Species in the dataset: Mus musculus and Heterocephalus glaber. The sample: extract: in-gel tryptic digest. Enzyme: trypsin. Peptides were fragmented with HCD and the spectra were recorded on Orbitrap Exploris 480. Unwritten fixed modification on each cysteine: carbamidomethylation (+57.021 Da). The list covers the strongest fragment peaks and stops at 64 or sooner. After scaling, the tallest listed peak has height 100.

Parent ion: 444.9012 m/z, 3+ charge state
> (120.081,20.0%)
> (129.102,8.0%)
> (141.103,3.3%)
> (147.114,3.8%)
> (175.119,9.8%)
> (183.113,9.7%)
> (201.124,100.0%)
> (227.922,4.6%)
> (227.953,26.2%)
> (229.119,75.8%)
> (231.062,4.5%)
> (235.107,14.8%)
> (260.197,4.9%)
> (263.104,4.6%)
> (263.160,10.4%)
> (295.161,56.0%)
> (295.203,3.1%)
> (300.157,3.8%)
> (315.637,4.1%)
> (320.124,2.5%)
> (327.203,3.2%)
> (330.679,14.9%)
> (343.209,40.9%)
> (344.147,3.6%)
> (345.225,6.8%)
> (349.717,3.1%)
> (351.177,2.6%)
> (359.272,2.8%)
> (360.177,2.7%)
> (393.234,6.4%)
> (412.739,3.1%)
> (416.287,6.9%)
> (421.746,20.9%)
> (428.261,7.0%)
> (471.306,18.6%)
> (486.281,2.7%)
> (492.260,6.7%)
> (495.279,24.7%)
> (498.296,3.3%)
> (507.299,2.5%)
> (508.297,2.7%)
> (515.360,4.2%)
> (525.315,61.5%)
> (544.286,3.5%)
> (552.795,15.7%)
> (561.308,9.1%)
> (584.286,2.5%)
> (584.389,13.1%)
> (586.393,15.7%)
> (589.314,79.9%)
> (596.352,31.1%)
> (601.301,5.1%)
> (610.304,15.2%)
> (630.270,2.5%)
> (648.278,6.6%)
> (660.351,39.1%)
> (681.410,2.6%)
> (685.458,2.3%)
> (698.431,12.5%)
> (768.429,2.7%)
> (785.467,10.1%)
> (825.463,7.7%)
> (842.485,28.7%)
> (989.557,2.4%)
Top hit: LDDFGSNLKPAR - 0.99
PTMs: none
Calculated mass: 1331.6834 Da
Intensity explained: 51%
Bond coverage: 10 of 11
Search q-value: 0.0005
Measured neutral mass: 1331.682 Da
Residues whose order the peaks leave open: P10-A11
Annotation: 175.119 y1 | 343.209 y3 | 471.306 y4 | 584.389 y5 | 698.431 y6 | 349.717 y6++ | 785.467 y7 | 393.234 y7++ | 842.485 y8 | 421.746 y8++ | 989.557 y9 | 495.279 y9++ | 552.795 y10++ | 610.304 y11++ | 229.119 b2 | 344.147 b3 | 681.410 y6-NH3 | 768.429 y7-NH3 | 825.463 y8-NH3 | 412.739 y8-H2O++ | 486.281 y9-H2O++ | 544.286 y10-NH3++ | 601.301 y11-H2O++ | 201.124 a2 | 231.062 DD internal | 235.107 DF-CO internal | 263.104 DF internal | 320.124 DFG internal | 120.081 F immonium